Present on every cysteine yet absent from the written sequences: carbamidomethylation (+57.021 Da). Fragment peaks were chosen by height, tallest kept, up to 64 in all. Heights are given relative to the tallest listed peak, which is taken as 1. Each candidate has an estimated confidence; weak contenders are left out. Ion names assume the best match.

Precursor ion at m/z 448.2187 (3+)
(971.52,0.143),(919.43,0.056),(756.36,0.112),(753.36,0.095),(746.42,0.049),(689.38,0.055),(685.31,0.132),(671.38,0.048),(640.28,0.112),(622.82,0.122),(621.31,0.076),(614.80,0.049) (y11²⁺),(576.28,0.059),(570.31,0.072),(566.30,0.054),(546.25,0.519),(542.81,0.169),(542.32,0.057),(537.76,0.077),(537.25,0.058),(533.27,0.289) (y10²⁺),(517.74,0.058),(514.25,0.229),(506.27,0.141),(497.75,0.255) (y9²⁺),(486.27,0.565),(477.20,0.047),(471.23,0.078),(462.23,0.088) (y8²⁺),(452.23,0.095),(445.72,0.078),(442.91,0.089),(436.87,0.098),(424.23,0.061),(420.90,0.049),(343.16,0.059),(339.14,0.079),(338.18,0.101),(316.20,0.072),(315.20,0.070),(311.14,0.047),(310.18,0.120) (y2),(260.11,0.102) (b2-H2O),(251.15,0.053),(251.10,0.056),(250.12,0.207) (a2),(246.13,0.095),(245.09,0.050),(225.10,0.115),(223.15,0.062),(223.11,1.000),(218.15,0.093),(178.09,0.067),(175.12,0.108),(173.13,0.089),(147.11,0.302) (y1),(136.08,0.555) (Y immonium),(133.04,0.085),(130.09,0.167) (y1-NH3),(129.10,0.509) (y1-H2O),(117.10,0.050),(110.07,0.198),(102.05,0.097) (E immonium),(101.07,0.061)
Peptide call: NYAAVDRGGEYK
Assignment confidence: 0.99
Lower-ranked matches: n/a
Modified residues: none
Precursor mass error: +2.2 ppm
Matched intensity: 30%
Bonds covered: 6 of 11
Observed mass: 1341.634 Da
Order not shown by the fragments: V5-E10

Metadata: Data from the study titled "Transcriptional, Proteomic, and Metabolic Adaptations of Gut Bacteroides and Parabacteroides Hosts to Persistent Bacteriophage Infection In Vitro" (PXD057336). The digest was prepared with trypsin. Which instrument and fragmentation? Orbitrap Exploris 480 and HCD.